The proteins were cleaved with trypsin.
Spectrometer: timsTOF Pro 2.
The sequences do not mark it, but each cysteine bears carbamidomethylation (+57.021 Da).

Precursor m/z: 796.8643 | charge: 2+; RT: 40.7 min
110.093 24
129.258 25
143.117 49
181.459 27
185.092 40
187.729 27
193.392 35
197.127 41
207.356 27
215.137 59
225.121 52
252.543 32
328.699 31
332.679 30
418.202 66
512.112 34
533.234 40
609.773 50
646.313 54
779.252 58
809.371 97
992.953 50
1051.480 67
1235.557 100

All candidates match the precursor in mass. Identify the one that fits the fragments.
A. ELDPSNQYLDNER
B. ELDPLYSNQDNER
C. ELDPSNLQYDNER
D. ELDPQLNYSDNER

A

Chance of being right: 0.99
Fragment annotation: {"185.09": "internal PS", "215.14": "a2", "225.12": "b2-H2O", "418.20": "y3", "533.23": "y4", "609.77": "y10-NH3(2+)", "646.31": "y5", "809.37": "y6", "1051.48": "y8", "1235.56": "y10"}